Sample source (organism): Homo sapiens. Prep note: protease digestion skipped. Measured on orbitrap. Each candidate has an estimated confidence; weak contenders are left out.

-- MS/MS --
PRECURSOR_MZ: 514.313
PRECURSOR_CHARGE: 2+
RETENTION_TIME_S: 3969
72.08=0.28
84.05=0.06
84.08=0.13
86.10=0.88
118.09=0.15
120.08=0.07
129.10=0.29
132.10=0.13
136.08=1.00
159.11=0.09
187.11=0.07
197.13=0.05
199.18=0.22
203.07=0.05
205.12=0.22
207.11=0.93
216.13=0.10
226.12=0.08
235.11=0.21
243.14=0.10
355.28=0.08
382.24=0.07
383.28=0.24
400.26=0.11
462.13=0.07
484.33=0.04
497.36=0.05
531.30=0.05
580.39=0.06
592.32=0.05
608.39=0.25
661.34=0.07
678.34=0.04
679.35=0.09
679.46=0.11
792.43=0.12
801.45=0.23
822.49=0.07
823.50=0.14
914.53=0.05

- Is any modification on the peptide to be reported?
  No, none.

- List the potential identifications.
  {"ILTRLPESV": "99%"}

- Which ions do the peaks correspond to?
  {"118.09": "y1+", "205.12": "y2+", "801.45": "y7+", "914.53": "y8+", "484.33": "b4+", "823.50": "b7+", "187.11": "y2-H2O+", "199.18": "a2+", "72.08": "imm V", "84.05": "imm E-H2O", "86.10": "imm L/I"}

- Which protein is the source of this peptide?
  Flotillin-1 (FLOT1, O75955), residues 400 to 408.